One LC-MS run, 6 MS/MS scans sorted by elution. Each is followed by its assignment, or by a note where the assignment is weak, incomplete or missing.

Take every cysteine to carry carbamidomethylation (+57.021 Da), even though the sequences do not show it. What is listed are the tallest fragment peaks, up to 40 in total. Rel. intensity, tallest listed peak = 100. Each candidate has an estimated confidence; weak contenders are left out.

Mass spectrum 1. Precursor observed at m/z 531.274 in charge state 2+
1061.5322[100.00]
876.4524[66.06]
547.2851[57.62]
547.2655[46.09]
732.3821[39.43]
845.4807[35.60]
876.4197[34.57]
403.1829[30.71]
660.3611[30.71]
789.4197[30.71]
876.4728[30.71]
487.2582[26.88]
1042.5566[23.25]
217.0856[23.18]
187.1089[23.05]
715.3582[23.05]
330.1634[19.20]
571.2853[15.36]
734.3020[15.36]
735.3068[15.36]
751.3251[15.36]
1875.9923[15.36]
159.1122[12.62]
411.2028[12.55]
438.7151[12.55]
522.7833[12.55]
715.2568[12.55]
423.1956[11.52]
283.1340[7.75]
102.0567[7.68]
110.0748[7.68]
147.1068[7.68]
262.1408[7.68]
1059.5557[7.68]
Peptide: SEIQTQIDK
ID confidence: less likely
Precursor neutral mass: 1060.533 Da
Labelled peaks:
1061.5322[100.00] = ?
876.4524[66.06] = ?
547.2851[57.62] = ?
547.2655[46.09] = ?
732.3821[39.43] = y_6
845.4807[35.60] = y_7
876.4197[34.57] = ?
403.1829[30.71] = ?
660.3611[30.71] = ?
789.4197[30.71] = ?
876.4728[30.71] = ?
487.2582[26.88] = ?
1042.5566[23.25] = ?
217.0856[23.18] = b_2
187.1089[23.05] = ?
715.3582[23.05] = y_6-17
330.1634[19.20] = b_3
571.2853[15.36] = ?
734.3020[15.36] = ?
735.3068[15.36] = ?
751.3251[15.36] = ?
1875.9923[15.36] = ?
159.1122[12.62] = ?
411.2028[12.55] = ?
438.7151[12.55] = ?
522.7833[12.55] = ?
715.2568[12.55] = ?
423.1956[11.52] = ?
283.1340[7.75] = ?
102.0567[7.68] = imm E
110.0748[7.68] = ?
147.1068[7.68] = ?
262.1408[7.68] = y_2
1059.5557[7.68] = ?

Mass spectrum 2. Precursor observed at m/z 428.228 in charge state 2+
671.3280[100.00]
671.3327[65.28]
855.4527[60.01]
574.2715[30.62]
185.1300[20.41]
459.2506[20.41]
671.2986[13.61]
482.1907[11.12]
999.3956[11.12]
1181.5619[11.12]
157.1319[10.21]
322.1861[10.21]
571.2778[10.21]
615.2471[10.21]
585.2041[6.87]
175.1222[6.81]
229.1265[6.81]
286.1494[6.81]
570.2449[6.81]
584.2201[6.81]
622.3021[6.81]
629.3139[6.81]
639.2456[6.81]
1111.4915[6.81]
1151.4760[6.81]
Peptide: no confident match
Precursor neutral mass: 854.441 Da

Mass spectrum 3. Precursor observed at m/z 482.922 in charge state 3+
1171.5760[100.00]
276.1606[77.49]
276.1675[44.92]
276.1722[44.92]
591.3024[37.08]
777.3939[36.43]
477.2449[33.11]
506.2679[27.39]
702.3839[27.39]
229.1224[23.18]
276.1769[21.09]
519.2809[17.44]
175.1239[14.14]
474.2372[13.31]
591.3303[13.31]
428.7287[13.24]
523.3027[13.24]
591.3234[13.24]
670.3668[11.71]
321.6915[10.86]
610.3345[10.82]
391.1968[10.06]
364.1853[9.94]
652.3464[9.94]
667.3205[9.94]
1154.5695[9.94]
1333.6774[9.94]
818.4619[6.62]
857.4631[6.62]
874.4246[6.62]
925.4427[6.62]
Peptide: KKEHFWSLDTR
ID confidence: highly likely
PTMs: none | Chemical formula: C66H99N19O18 | Monoisotopic mass: 1445.7415 Da | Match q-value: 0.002 | Organism: Fasciola hepatica | Precursor neutral mass: 1445.744 Da | Order not fixed by the main ion series: K1-H4, S7-L8, T10-R11
Labelled peaks:
1171.5760[100.00] = b_9
276.1606[77.49] = ?
276.1675[44.92] = y_2
276.1722[44.92] = ?
591.3024[37.08] = y_5
777.3939[36.43] = y_6
477.2449[33.11] = precursor-17^3
506.2679[27.39] = b_4-17
702.3839[27.39] = ?
229.1224[23.18] = ?
276.1769[21.09] = ?
519.2809[17.44] = ?
175.1239[14.14] = ?
474.2372[13.31] = ?
591.3303[13.31] = ?
428.7287[13.24] = b_6^2
523.3027[13.24] = b_4
591.3234[13.24] = ?
670.3668[11.71] = b_5
321.6915[10.86] = ?
610.3345[10.82] = ?
391.1968[10.06] = y_3
364.1853[9.94] = ?
652.3464[9.94] = b_5-18
667.3205[9.94] = ?
1154.5695[9.94] = b_9-17
1333.6774[9.94] = ?
818.4619[6.62] = ?
857.4631[6.62] = ?
874.4246[6.62] = ?
925.4427[6.62] = ?

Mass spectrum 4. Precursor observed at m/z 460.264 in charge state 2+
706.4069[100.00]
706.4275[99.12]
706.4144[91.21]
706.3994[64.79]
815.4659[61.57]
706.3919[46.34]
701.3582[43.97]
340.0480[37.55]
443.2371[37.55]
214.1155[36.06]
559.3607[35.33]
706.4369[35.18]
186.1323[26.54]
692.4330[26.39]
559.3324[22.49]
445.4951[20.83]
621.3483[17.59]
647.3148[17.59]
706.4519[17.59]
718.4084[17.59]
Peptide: no reliable match
Precursor neutral mass: 918.513 Da

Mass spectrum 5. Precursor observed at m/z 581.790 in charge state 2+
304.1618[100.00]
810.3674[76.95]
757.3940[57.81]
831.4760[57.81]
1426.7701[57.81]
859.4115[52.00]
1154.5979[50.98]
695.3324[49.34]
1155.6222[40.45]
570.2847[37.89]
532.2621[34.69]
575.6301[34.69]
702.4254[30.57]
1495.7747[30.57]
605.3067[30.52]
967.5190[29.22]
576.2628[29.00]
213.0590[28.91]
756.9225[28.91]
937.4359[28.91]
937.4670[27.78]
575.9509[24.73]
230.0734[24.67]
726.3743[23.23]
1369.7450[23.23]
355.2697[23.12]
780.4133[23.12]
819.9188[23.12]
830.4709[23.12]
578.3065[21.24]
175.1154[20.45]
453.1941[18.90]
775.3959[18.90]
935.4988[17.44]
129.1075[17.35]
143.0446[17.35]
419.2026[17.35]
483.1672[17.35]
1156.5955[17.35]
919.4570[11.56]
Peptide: (-17.03)-QLKDYLDER
ID confidence: more likely than not
Precursor neutral mass: 1161.565 Da
Labelled peaks:
304.1618[100.00] = y_2
810.3674[76.95] = y_6
757.3940[57.81] = ?
831.4760[57.81] = ?
1426.7701[57.81] = ?
859.4115[52.00] = b_7
1154.5979[50.98] = ?
695.3324[49.34] = y_5
1155.6222[40.45] = ?
570.2847[37.89] = ?
532.2621[34.69] = y_4
575.6301[34.69] = ?
702.4254[30.57] = ?
1495.7747[30.57] = ?
605.3067[30.52] = ?
967.5190[29.22] = ?
576.2628[29.00] = ?
213.0590[28.91] = ?
756.9225[28.91] = ?
937.4359[28.91] = ?
937.4670[27.78] = ?
575.9509[24.73] = ?
230.0734[24.67] = ?
726.3743[23.23] = b_6-18
1369.7450[23.23] = ?
355.2697[23.12] = ?
780.4133[23.12] = ?
819.9188[23.12] = ?
830.4709[23.12] = ?
578.3065[21.24] = ?
175.1154[20.45] = y_1
453.1941[18.90] = ?
775.3959[18.90] = ?
935.4988[17.44] = ?
129.1075[17.35] = ?
143.0446[17.35] = ?
419.2026[17.35] = ?
483.1672[17.35] = ?
1156.5955[17.35] = ?
919.4570[11.56] = ?

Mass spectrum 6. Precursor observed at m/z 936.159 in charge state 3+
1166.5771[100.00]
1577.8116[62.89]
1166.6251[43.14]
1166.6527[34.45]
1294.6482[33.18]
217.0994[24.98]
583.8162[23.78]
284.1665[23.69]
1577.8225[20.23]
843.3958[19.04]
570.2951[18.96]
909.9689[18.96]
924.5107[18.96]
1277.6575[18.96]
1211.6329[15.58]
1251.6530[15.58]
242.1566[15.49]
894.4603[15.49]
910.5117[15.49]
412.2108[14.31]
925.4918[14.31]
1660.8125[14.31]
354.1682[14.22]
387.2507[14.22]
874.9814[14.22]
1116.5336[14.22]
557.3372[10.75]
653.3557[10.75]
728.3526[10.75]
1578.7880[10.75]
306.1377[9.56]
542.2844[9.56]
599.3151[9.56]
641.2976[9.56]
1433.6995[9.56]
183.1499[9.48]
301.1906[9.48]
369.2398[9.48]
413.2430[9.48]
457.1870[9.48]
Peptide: FSAPTEELIAGLPSVQPLIEDDSIHK
ID confidence: highly likely
PTMs: none | Chemical formula: C126H200N30O42 | Monoisotopic mass: 2805.4436 Da | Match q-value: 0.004 | Organism: Fasciola hepatica | Precursor neutral mass: 2805.455 Da | Order not fixed by the main ion series: F1-I9, A10-L12, P13-V15, P17-I19, E20-D21, D22-I24, H25-K26
Labelled peaks:
1166.5771[100.00] = ?
1577.8116[62.89] = y_14
1166.6251[43.14] = y_10
1166.6527[34.45] = ?
1294.6482[33.18] = y_11
217.0994[24.98] = b_2-18
583.8162[23.78] = y_10^2
284.1665[23.69] = y_2
1577.8225[20.23] = ?
843.3958[19.04] = y_7
570.2951[18.96] = ?
909.9689[18.96] = y_17^2
924.5107[18.96] = ?
1277.6575[18.96] = y_11-17
1211.6329[15.58] = b_12-18
1251.6530[15.58] = ?
242.1566[15.49] = ?
894.4603[15.49] = ?
910.5117[15.49] = ?
412.2108[14.31] = ?
925.4918[14.31] = ?
1660.8125[14.31] = ?
354.1682[14.22] = ?
387.2507[14.22] = ?
874.9814[14.22] = ?
1116.5336[14.22] = ?
557.3372[10.75] = ?
653.3557[10.75] = ?
728.3526[10.75] = ?
1578.7880[10.75] = ?
306.1377[9.56] = ?
542.2844[9.56] = ?
599.3151[9.56] = y_5
641.2976[9.56] = ?
1433.6995[9.56] = ?
183.1499[9.48] = ?
301.1906[9.48] = ?
369.2398[9.48] = ?
413.2430[9.48] = ?
457.1870[9.48] = ?

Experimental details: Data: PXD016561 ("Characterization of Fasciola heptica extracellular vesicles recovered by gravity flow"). The sample comes from Fasciola hepatica. Recorded for this sample: material: extracellular vesicles from excretory-secretory products; time: adult stage, 5 h culture; extract: gravity flow dialysis isolation. Peptides were generated by digestion with trypsin.